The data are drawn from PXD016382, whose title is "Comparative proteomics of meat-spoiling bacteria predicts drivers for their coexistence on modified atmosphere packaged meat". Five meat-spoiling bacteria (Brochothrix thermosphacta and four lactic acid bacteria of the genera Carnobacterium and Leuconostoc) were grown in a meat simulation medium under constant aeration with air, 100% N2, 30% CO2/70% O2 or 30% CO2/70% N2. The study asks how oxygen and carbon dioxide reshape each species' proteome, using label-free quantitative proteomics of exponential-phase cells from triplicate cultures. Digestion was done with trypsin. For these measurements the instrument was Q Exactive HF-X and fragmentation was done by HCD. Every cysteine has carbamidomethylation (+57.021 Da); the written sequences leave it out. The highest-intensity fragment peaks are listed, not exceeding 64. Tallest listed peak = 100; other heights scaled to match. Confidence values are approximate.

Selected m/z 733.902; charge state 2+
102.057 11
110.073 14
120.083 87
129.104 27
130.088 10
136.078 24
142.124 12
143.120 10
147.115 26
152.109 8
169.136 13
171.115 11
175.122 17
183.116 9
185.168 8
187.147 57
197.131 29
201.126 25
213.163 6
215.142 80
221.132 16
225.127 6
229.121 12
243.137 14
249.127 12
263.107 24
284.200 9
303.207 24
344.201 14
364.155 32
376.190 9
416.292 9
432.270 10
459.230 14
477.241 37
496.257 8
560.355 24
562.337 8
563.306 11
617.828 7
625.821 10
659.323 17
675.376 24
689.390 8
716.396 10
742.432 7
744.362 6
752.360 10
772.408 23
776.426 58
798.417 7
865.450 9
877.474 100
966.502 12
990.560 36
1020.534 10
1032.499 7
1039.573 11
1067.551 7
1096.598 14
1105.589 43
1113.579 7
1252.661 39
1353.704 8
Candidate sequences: {"LTFDLTTDGSIGVK": "99%"}
Modifications: none; Explained intensity: 70%; Bond coverage: 10 of 13; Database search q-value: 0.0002; Taxon: Brochothrix thermosphacta; Neutral mass: 1465.789 Da
Peak identities:
m/z 120.083: imm(F)
m/z 129.104: y1-H2O
m/z 130.088: y1-NH3
m/z 143.120: internal-IG-CO
m/z 147.115: y1
m/z 171.115: internal-IG
m/z 183.116: internal-SI-H2O
m/z 187.147: a2
m/z 197.131: b2-H2O
m/z 201.126: internal-SI
m/z 215.142: b2
m/z 221.132: internal-TF-CO
m/z 229.121: internal-DL
m/z 249.127: internal-TF
m/z 263.107: internal-FD
m/z 303.207: y3
m/z 344.201: b3-H2O
m/z 364.155: internal-TFD
m/z 376.190: internal-FDL
m/z 416.292: y4
m/z 459.230: b4-H2O
m/z 477.241: b4
m/z 617.828: y12-H2O++
m/z 675.376: y7
m/z 776.426: y8
m/z 877.474: y9
m/z 990.560: y10
m/z 1105.589: y11
m/z 1252.661: y12
m/z 1353.704: y13